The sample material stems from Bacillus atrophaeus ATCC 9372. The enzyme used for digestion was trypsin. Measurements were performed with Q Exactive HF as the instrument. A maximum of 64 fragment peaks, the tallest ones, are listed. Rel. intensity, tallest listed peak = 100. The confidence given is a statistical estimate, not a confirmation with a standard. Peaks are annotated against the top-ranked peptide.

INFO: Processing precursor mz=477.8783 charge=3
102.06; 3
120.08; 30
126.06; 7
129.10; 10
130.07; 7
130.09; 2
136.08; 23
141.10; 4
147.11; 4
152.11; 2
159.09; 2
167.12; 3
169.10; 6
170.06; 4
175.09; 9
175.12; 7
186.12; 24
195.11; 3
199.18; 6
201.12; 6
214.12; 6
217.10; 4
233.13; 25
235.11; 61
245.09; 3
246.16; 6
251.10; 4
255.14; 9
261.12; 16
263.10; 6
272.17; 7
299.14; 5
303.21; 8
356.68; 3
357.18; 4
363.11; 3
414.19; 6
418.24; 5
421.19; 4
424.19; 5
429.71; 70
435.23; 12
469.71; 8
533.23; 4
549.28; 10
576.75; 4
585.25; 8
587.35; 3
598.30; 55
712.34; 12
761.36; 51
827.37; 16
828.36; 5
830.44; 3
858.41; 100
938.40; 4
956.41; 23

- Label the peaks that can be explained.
  147.11 [y1+ +K], 303.21 [y2+ +R], 152.11 [y2++], 418.24 [y3+ +D], 549.28 [y4+ +M], 712.34 [y5+ +Y], 356.68 [y5++], 827.37 [y6+ +D], 414.19 [y6++], 956.41 [y7+ +E], 263.10 [b2+ +DF], 129.10 [y1-H2O+], 130.09 [y1-NH3+], 938.40 [y7-H2O+], 469.71 [y7-H2O++], 576.75 [y9-NH3++], 245.09 [b2-H2O+], 235.11 [a2+], 102.06 [immonium E], 120.08 [immonium F], 136.08 [immonium Y]

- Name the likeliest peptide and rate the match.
  DFNVEDYMDRK
Conf.: 0.99

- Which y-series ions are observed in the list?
  y1, y2, y3, y4, y5, y6 and y7.